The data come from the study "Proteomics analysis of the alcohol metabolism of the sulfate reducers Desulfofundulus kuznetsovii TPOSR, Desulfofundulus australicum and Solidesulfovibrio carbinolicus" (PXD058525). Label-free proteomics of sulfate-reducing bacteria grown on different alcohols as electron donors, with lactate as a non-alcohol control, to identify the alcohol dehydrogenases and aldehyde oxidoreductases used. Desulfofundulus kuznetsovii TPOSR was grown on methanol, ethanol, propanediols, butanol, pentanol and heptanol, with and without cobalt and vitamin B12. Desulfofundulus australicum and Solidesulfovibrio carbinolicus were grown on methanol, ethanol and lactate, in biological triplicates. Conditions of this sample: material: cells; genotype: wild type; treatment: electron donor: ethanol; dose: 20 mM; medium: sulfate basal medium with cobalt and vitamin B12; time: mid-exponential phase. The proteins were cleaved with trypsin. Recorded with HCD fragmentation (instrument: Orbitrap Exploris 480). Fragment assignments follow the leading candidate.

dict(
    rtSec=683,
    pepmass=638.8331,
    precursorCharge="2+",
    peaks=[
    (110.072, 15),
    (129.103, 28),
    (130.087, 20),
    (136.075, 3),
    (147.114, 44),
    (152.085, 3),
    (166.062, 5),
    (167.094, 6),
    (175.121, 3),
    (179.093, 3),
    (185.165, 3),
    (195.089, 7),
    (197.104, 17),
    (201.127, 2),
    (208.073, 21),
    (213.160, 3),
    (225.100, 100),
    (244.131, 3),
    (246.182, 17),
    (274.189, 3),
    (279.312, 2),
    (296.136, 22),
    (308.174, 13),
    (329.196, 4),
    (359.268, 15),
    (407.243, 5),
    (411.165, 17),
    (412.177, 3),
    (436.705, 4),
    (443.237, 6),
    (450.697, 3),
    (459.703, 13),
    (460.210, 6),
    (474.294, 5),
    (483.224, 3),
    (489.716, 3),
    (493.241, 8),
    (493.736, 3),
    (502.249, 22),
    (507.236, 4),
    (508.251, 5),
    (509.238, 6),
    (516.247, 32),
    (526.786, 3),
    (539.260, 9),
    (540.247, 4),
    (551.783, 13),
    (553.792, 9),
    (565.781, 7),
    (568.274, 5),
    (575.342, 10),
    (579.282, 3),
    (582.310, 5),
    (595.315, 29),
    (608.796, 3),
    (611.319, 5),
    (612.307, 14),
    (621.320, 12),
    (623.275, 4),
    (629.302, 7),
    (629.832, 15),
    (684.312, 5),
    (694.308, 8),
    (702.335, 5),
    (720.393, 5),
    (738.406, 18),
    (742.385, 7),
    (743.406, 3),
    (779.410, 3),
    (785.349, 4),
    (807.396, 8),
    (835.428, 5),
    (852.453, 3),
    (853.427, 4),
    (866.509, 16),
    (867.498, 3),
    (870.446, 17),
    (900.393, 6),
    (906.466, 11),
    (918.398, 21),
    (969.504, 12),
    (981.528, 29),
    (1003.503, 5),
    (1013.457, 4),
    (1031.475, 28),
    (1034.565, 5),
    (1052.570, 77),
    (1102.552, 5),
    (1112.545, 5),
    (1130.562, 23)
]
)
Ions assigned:
110.072 → imm H
129.103 → y1-H2O
130.087 → y1-NH3
136.075 → imm Y
147.114 → y1
185.165 → int(LV-CO)
197.104 → a2
213.160 → int(LV)
225.100 → b2
244.131 → int(DK)
246.182 → y2
296.136 → b3
359.268 → y3
411.165 → b4
450.697 → b8-H2O^2+
459.703 → b8^2+
474.294 → y4
507.236 → b9-H2O^2+
516.247 → b9^2+
526.786 → y9^2+
539.260 → b5
565.781 → b10^2+
575.342 → y5
595.315 → y10^2+
629.832 → precursor-H2O^2+
684.312 → b6-H2O
720.393 → y6-H2O
738.406 → y6
866.509 → y7
900.393 → b8-H2O
918.398 → b8
981.528 → y8
1031.475 → b9
1034.565 → y9-H2O
1052.570 → y9
1102.552 → a10
1112.545 → b10-H2O
1130.562 → b10
Interpretation: SHADKYTDLVK (prob. 99%)
PTMs: none
Formula: C56H89N15O19
Theoretical neutral mass: 1275.6459 Da
Precursor error: +4.5 ppm
Matched intensity: 67%
Backbone bonds with an ion: 10 of 10
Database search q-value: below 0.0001
From protein: Chemotaxis protein (C3Y92_15875, A0A4P6HT67)
Precursor neutral mass: 1275.652 Da